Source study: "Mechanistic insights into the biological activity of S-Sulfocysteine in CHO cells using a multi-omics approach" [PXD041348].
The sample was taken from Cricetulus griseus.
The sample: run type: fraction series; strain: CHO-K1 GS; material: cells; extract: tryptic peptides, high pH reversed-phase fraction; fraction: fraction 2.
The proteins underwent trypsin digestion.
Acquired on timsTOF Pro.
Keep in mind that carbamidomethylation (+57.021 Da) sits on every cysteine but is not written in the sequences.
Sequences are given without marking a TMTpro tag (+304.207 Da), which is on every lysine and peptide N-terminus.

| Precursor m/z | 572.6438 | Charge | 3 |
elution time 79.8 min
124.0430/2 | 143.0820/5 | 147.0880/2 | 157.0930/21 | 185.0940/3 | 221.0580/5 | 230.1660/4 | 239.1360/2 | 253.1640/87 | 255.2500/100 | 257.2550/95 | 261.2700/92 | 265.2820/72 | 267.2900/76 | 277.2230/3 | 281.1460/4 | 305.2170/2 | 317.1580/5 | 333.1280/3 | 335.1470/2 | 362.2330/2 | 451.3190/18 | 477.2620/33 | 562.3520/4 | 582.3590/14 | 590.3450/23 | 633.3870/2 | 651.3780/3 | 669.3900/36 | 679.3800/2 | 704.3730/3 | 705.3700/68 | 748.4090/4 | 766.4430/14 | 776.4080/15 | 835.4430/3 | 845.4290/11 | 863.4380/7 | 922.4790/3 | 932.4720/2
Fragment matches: y1 +K = 451.3190, y2 +M = 582.3590, y3 +S = 669.3900, y4 +P = 766.4430, b1 +G = 362.2330, b2 +D = 477.2620, b3 +L = 590.3450, b4 +D = 705.3700, b5 +A = 776.4080, b6 +S = 863.4380, y3-18 = 651.3780, b6-18 = 845.4290, a3 = 562.3520, a5 = 748.4090, a6 = 835.4430
Matches:
  GDLDASSPSMK - almost certain, 99%
Modified residues: only the fixed ones
Molecular formula: C60[13C]14H124N14[15N]4O25S
Calculated monoisotopic mass: 1714.9057 Da
Explained intensity: 30%
Measured neutral mass: 1714.910 Da